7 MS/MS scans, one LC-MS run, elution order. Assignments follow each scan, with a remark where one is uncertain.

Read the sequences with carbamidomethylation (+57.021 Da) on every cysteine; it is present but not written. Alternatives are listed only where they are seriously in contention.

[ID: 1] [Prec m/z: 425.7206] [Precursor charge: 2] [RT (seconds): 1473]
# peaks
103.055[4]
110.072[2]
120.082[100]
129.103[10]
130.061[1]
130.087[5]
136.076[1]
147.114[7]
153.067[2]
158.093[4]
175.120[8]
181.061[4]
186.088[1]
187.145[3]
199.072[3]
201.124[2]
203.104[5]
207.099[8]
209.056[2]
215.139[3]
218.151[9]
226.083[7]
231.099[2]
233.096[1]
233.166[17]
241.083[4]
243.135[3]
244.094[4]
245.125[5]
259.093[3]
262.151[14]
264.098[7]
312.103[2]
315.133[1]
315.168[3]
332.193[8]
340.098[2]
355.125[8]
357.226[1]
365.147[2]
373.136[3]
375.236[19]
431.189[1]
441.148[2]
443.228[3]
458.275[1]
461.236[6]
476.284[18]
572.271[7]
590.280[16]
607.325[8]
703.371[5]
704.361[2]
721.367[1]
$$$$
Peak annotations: [(120.08, "F immonium"), (129.10, "y(1)-H2O"), (130.09, "y(1)-NH3"), (147.11, "y(1)"), (158.09, "int NA-CO"), (186.09, "int NA"), (201.12, "y(2)-NH3"), (215.14, "int LE-CO"), (218.15, "y(2)"), (231.10, "int EE-CO"), (233.17, "a(2)"), (241.08, "int EE-H2O"), (243.14, "int LE"), (259.09, "int EE"), (315.13, "int ENA"), (315.17, "y(3)-NH3"), (332.19, "y(3)"), (355.13, "int EEN-H2O"), (373.14, "int EEN"), (443.23, "y(4)-H2O"), (461.24, "y(4)"), (572.27, "y(5)-H2O"), (590.28, "y(5)"), (703.37, "y(6)")]
Possible peptides: {"FLEENAK": 0.99}
Calculated mass: 849.4232 Da; Share of listed intensity explained: 62%; Measured neutral mass: 849.427 Da
Likely interfering peptide: ENMTLSR, charge 2, m/z 425.71; its peaks: y(1) 175.12, b(2) 244.09, y(2) 262.15, y(3) 375.24, y(4) 476.28, y(5) 607.33, y(6) 721.37

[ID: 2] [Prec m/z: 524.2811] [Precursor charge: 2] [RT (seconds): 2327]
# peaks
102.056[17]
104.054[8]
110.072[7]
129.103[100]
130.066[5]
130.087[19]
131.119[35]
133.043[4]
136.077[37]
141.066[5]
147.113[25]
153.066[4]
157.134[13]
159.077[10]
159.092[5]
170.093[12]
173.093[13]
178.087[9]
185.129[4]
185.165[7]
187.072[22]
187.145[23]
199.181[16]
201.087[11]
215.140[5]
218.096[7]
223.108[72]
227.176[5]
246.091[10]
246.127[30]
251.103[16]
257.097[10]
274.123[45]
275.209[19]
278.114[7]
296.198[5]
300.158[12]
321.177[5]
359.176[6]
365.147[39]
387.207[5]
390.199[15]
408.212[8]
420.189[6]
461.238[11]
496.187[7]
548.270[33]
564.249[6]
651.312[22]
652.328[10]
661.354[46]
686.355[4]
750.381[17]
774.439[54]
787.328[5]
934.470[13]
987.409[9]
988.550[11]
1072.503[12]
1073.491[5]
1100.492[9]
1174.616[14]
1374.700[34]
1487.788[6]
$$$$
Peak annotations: [(102.06, "E immonium"), (129.10, "y(1)-H2O"), (130.09, "y(1)-NH3"), (133.04, "C(cam) immonium"), (147.11, "y(1)"), (246.13, "a(2)"), (274.12, "b(2)"), (387.21, "b(3)"), (390.20, "y(4)"), (461.24, "y(5)"), (548.27, "y(6)"), (661.35, "y(7)"), (774.44, "y(8)"), (934.47, "y(9)")]
Possible peptides: {"LCILSAGGEK": 0.99}
Calculated mass: 1046.5430 Da; Share of listed intensity explained: 39%; Measured neutral mass: 1046.548 Da
Likely interfering peptide: GELVGWSSSK, charge 2, m/z 525.27; its peaks: b(2) 187.07, b(3) 300.16, y(3) 321.18, y(4) 408.21, y(6) 651.31, y(7) 750.38

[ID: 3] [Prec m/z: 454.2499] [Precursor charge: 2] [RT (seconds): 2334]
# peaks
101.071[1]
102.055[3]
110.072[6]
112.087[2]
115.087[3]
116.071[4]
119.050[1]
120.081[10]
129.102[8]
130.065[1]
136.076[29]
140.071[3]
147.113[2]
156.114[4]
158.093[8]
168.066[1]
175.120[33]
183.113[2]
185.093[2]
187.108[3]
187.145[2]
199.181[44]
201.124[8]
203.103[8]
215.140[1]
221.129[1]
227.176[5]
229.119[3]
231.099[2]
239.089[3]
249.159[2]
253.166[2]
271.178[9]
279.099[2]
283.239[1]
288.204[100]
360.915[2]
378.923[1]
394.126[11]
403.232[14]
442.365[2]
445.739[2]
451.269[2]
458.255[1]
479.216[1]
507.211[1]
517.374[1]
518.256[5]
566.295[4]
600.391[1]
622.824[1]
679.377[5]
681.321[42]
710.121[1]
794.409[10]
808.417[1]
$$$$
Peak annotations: [(112.09, "R-NH3 immonium"), (136.08, "Y immonium"), (158.09, "y(1)-NH3"), (175.12, "y(1)"), (199.18, "a(2)"), (201.12, "int DI-CO"), (227.18, "b(2)"), (229.12, "int DI"), (271.18, "y(2)-NH3"), (279.10, "int YD"), (288.20, "y(2)"), (394.13, "int YDD"), (403.23, "y(3)"), (445.74, "precursor-NH3^2"), (507.21, "int IYDD"), (518.26, "y(4)"), (681.32, "y(5)"), (794.41, "y(6)")]
Possible peptides: {"IIYDDIR": 0.98}
Calculated mass: 906.4811 Da; Share of listed intensity explained: 77%; Measured neutral mass: 906.485 Da
Likely interfering peptide: TEIDLYR, charge 2, m/z 455.24; its peaks: b(2) 231.10, y(3) 451.27, y(4) 566.30, y(5) 679.38, y(6) 808.42

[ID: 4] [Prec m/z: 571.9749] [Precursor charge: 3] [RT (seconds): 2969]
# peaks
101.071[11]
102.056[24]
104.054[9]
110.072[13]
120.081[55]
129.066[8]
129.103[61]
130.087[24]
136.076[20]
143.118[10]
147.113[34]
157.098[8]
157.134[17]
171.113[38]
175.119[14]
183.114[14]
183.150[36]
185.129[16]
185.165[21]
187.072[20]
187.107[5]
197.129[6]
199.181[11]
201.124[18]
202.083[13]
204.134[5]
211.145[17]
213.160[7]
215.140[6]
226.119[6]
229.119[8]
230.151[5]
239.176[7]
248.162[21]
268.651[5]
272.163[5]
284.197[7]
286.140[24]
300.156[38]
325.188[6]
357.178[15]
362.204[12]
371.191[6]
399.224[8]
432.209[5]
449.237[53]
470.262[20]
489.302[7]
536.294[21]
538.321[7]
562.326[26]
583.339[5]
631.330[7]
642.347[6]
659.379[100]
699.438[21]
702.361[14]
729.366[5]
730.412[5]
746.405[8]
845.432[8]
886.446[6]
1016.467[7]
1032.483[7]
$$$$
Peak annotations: [(102.06, "E immonium"), (129.10, "y(1)-H2O"), (130.09, "y(1)-NH3"), (143.12, "a(2)"), (147.11, "y(1)"), (157.10, "int VG"), (157.13, "int AL-CO"), (171.11, "b(2)"), (183.11, "int IS-H2O"), (183.15, "int PI-CO"), (185.13, "int AL"), (185.17, "int LV-CO"), (187.07, "int GE"), (201.12, "int IS"), (202.08, "int NS"), (211.15, "int PI"), (213.16, "int LV"), (229.12, "int EV"), (230.15, "y(2)-H2O"), (248.16, "y(2)"), (272.16, "a(3)"), (284.20, "int VAL"), (286.14, "int GEV"), (300.16, "b(3)"), (357.18, "int GEVA"), (362.20, "y(3)"), (399.22, "b(4)"), (432.21, "y(4)-NH3"), (449.24, "y(4)"), (470.26, "b(5)"), (562.33, "y(5)"), (583.34, "b(6)"), (642.35, "y(6)-NH3"), (659.38, "y(6)"), (746.41, "y(7)")]
Possible peptides: {"LGEVALVGDNSPISNTK": 0.99}
Calculated mass: 1712.8945 Da; Share of listed intensity explained: 71%; Measured neutral mass: 1712.903 Da

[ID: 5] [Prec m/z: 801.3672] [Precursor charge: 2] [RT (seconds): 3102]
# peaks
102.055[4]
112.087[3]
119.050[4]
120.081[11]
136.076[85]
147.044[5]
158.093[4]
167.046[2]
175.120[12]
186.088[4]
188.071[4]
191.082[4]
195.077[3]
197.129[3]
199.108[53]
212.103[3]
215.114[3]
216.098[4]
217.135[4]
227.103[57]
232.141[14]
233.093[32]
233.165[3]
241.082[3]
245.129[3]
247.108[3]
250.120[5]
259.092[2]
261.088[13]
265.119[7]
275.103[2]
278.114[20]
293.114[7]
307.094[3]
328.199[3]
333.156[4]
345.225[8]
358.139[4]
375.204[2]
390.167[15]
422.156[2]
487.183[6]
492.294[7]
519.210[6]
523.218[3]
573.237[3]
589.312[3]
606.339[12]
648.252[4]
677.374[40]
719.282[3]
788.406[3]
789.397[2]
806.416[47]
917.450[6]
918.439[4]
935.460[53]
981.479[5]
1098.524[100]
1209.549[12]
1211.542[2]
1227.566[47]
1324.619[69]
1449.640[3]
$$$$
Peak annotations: [(102.06, "E immonium"), (112.09, "R-NH3 immonium"), (120.08, "F immonium"), (136.08, "Y immonium"), (158.09, "y(1)-NH3"), (175.12, "y(1)"), (186.09, "int AN"), (199.11, "int PE-CO"), (212.10, "int NP"), (215.11, "y(2)-NH3"), (227.10, "int PE"), (232.14, "y(2)"), (241.08, "int EE-H2O"), (250.12, "a(2)"), (259.09, "int EE"), (261.09, "b(2)-NH3"), (265.12, "int EY-CO"), (275.10, "int EY-H2O"), (278.11, "b(2)"), (293.11, "int EY"), (328.20, "y(3)-NH3"), (333.16, "int ANF"), (345.23, "y(3)"), (358.14, "b(3)-NH3"), (375.20, "int NFL"), (390.17, "int PEY"), (422.16, "int EYE"), (487.18, "b(4)-NH3"), (492.29, "y(4)"), (519.21, "int PEYE"), (589.31, "y(5)-NH3"), (606.34, "y(5)"), (648.25, "int PEYEE"), (677.37, "y(6)"), (788.41, "y(7)-H2O"), (789.40, "y(7)-NH3"), (806.42, "y(7)"), (917.45, "y(8)-H2O"), (918.44, "y(8)-NH3"), (935.46, "y(8)"), (1098.52, "y(9)"), (1209.55, "y(10)-H2O"), (1227.57, "y(10)"), (1324.62, "y(11)")]
Possible peptides: {"YNPEYEEANFLGR": 0.99}
Calculated mass: 1600.7158 Da; Share of listed intensity explained: 89%; Measured neutral mass: 1600.720 Da

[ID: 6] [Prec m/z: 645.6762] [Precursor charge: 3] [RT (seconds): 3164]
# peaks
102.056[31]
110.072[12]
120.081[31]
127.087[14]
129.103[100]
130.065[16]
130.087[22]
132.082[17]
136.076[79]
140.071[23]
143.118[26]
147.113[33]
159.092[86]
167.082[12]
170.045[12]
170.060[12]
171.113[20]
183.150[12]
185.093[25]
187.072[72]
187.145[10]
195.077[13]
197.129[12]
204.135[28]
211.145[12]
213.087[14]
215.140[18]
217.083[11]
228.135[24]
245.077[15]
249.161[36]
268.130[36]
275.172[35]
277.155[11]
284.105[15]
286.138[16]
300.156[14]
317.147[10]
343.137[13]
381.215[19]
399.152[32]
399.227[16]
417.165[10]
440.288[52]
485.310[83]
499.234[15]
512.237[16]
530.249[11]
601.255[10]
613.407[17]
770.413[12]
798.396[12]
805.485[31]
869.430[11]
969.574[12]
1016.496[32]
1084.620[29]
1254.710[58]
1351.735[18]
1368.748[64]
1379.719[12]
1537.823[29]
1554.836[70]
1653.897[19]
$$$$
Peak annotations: [(102.06, "E immonium"), (110.07, "H immonium"), (129.10, "y(1)-H2O"), (130.09, "y(1)-NH3"), (143.12, "a(2)"), (147.11, "y(1)"), (171.11, "b(2)"), (228.14, "b(3)"), (440.29, "y(4)")]
Possible peptides: {"IGGITDELDEHLTTPPVK": 0.60, "another sequence or form": 0.40}
Measured neutral mass: 1934.007 Da
Likely interfering peptide: ETGELPSTLVWNGLDNNKKPLAGK, charge 4, m/z 646.10; its peaks: y(2) 204.14, y(3) 275.17, b(4) 417.17, y(5) 485.31, b(5) 530.25, y(6) 613.41, y(12) 1254.71, y(14) 1554.84, y(15) 1653.90

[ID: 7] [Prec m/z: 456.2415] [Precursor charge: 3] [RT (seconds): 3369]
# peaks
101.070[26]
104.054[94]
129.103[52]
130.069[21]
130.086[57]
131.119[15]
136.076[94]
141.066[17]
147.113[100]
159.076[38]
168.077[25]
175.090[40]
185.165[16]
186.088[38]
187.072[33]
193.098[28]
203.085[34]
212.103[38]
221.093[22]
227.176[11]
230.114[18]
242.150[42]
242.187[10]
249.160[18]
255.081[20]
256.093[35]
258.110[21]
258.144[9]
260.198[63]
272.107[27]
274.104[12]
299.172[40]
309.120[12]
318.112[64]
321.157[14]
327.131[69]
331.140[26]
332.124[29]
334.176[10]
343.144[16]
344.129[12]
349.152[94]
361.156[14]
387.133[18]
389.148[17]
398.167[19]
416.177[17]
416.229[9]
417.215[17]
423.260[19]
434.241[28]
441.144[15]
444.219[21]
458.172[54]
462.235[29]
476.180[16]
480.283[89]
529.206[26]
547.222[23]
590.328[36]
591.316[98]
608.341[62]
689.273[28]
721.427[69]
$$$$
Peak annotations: [(101.07, "Q immonium"), (104.05, "M immonium"), (129.10, "y(1)-H2O"), (130.09, "y(1)-NH3"), (136.08, "Y immonium"), (141.07, "int AS-H2O"), (147.11, "y(1)"), (159.08, "int AS"), (175.09, "a(2)"), (186.09, "int QG"), (187.07, "int AD"), (193.10, "int GY-CO"), (203.09, "b(2)"), (212.10, "int ASA-H2O"), (221.09, "int GY"), (230.11, "int ASA"), (242.15, "int IQ"), (242.19, "y(2)-H2O"), (256.09, "int DAS-H2O"), (258.11, "int ADA"), (258.14, "int SAV"), (260.20, "y(2)"), (274.10, "int DAS"), (299.17, "int IQG"), (318.11, "b(3)"), (334.18, "int GYI"), (349.15, "int QGY"), (361.16, "a(4)"), (389.15, "b(4)"), (423.26, "y(3)"), (458.17, "b(5)-H2O"), (462.24, "int IQGY"), (476.18, "b(5)"), (480.28, "y(4)"), (529.21, "b(6)-H2O"), (547.22, "b(6)"), (591.32, "y(5)-NH3"), (608.34, "y(5)"), (721.43, "y(6)")]
Possible peptides: {"MADASAVIQGYIK": 0.99}
Calculated mass: 1365.6962 Da; Share of listed intensity explained: 75%; Measured neutral mass: 1365.703 Da

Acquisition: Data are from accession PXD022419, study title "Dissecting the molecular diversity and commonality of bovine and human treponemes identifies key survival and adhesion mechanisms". Sample conditions: material: cell pellet. The enzyme used for digestion was trypsin. Instrument = Q Exactive.